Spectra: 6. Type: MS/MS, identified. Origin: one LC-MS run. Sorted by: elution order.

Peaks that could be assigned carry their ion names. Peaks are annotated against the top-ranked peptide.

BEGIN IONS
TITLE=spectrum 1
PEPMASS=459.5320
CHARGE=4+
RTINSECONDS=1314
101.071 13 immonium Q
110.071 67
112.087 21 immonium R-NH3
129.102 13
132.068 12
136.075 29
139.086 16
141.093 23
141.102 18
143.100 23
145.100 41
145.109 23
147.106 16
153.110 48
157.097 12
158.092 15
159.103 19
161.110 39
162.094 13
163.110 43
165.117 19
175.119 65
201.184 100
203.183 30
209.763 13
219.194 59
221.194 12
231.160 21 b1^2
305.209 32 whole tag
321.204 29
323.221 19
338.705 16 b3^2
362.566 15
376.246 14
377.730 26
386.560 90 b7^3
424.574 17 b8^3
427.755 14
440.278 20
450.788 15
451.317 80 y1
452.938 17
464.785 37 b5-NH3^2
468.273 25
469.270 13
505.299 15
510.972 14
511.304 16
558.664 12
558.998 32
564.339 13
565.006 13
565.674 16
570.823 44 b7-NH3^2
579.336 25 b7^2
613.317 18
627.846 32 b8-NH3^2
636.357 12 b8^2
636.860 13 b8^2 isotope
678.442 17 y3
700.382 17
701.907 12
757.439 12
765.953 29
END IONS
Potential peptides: {"[iTRAQ8plex]-RQSLRPDNIK[iTRAQ8plex]": 0.95}
Mods: an iTRAQ 8-plex tag on the N-terminus and an iTRAQ 8-plex tag on K10; Bonds covered: 5 of 9

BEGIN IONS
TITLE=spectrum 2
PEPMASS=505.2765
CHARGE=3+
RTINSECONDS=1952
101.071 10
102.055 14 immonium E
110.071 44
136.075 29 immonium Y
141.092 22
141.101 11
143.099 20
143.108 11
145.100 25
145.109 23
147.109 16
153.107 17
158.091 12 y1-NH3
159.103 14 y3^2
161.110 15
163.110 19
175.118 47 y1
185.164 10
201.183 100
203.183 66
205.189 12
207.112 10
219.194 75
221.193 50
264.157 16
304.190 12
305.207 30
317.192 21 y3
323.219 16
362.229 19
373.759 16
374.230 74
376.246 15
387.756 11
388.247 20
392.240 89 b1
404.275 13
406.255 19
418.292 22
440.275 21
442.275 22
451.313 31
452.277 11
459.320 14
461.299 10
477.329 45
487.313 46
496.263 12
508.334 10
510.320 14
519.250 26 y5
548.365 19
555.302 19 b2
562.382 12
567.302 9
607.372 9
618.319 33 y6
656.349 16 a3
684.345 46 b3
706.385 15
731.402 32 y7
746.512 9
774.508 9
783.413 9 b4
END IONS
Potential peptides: {"[iTRAQ8plex]-SYEVLVSDAAR": 0.99}
Mods: an iTRAQ 8-plex tag on the N-terminus; Bonds covered: 8 of 10

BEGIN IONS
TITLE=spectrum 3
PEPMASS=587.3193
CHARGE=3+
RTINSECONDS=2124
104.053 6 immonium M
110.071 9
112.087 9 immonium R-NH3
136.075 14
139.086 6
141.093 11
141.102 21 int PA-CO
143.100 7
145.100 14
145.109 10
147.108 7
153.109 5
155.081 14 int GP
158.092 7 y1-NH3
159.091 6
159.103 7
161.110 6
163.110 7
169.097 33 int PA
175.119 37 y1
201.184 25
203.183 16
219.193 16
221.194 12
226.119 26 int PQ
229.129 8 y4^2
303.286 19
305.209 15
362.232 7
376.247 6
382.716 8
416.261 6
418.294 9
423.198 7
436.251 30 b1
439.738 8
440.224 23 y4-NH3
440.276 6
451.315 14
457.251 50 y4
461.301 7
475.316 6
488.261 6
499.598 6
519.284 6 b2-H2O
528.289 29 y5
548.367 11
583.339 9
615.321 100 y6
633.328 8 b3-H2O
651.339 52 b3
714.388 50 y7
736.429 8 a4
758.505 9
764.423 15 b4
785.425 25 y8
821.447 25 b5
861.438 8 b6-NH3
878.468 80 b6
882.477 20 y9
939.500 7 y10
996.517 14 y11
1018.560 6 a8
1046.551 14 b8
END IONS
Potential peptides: {"[iTRAQ8plex]-MTNLGGPAVSAPQGR": 0.99}
Mods: an iTRAQ 8-plex tag on the N-terminus; Bonds covered: 11 of 14

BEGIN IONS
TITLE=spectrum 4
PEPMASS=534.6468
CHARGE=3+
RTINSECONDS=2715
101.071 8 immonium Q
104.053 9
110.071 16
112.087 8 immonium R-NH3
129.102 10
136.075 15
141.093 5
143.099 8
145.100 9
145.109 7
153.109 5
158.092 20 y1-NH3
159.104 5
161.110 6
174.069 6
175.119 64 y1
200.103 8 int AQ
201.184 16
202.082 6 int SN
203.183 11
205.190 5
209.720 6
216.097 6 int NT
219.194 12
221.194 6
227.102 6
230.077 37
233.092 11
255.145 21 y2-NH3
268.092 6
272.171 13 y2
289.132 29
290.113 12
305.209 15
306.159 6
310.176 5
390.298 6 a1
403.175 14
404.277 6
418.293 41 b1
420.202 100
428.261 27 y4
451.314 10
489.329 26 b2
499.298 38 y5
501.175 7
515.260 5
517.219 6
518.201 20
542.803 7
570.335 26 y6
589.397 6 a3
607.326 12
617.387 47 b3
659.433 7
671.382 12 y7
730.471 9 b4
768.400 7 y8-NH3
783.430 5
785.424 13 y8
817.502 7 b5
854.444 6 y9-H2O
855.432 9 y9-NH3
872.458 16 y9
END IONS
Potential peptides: {"[iTRAQ8plex]-IAQLSNTAAGVPR": 0.99}
Mods: an iTRAQ 8-plex tag on the N-terminus; Bonds covered: 11 of 12

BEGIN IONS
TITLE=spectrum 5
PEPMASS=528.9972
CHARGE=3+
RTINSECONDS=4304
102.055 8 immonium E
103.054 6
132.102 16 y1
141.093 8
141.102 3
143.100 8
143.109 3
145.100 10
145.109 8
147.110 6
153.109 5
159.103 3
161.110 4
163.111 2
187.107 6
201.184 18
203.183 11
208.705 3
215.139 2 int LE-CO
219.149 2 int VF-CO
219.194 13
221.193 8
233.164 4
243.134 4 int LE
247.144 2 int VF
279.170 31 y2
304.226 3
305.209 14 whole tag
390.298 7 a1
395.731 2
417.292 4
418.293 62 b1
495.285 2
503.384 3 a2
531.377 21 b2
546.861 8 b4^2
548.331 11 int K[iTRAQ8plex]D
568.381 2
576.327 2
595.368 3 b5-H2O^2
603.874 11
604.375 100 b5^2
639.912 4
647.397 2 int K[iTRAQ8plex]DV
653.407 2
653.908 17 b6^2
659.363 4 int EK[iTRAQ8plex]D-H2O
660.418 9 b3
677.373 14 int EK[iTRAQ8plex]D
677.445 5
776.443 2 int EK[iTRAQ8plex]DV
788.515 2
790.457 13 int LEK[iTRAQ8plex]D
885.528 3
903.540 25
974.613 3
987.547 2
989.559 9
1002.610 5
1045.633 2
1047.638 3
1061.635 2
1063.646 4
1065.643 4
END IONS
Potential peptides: {"[iTRAQ8plex]-LLEK[iTRAQ8plex]DVFL": 0.99}
Mods: an iTRAQ 8-plex tag on the N-terminus and an iTRAQ 8-plex tag on K4; Bonds covered: 7 of 7

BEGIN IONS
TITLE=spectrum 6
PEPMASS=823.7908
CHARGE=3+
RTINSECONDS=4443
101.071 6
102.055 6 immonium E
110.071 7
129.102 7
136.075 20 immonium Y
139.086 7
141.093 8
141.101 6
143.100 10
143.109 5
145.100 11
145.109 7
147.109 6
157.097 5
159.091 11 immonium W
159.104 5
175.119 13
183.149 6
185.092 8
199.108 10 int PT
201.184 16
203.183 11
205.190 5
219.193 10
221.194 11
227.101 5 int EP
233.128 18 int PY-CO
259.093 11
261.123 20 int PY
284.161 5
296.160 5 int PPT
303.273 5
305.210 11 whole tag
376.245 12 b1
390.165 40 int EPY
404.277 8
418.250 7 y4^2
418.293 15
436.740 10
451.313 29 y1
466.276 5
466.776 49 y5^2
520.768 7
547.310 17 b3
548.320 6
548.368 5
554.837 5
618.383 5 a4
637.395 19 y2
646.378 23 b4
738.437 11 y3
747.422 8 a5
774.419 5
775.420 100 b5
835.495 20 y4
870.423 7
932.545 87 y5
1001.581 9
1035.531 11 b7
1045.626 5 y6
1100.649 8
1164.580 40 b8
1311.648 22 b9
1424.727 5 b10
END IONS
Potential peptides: {"[iTRAQ8plex]-AGNVEPYEFILPPTWK[iTRAQ8plex]": 0.99}
Mods: an iTRAQ 8-plex tag on the N-terminus and an iTRAQ 8-plex tag on K16; Bonds covered: 13 of 15

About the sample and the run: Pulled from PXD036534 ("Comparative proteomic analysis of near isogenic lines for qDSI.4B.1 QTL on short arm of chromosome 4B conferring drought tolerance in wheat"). Sample species: Triticum aestivum. Flag leaf protein extracted in SDS buffer, chloroform/methanol precipitated, trypsin digested, reduced/alkylated (TCEP/MMTS), iTRAQ 8-plex labelled and pooled; high-pH C18 fractionation into 12 fractions; nanoLC C18 on Q Exactive HF, data-dependent MS/MS. Proteins were proteolysed with trypsin. Data acquired on Q Exactive HF.